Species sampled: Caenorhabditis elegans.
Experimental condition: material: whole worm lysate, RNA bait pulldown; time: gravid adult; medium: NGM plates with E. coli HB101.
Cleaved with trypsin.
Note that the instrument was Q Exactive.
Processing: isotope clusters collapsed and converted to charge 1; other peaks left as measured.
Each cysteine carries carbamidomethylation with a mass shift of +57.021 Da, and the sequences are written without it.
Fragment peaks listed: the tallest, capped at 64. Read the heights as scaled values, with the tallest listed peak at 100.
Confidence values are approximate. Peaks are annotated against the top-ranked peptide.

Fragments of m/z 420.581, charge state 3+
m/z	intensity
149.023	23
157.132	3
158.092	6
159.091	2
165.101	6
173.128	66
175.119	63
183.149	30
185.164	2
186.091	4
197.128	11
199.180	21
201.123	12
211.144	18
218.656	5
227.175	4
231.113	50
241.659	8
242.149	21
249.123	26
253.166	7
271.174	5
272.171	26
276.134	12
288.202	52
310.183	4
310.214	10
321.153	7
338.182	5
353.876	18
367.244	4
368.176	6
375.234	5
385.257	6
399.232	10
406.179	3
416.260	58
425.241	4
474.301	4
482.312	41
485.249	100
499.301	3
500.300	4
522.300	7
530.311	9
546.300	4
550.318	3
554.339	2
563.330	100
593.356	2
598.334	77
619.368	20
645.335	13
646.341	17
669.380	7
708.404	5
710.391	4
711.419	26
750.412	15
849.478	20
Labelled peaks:
* 175.119 = y1
* 272.171 = y2
* 385.257 = y3
* 482.312 = y4
* 241.659 = y4 2+
* 619.368 = y5
* 310.183 = y5 2+
* 750.412 = y6
* 849.478 = y7
* 425.241 = y7 2+
* 530.311 = y9 2+
* 353.876 = y9 3+
* 201.123 = b2
* 158.092 = y1-NH3
* 367.244 = y3-H2O
* 173.128 = a2
* 310.214 = int. PIV
* 368.176 = int. VMH
Shortlist:
  SLPIVMHPLPR | 99%
Calculated mass: 1258.7220 Da
Matched intensity: 31%
Backbone bonds with an ion: 8 of 10
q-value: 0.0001
Species: Caenorhabditis elegans
Order taken from the database: S1-L2, P3-I4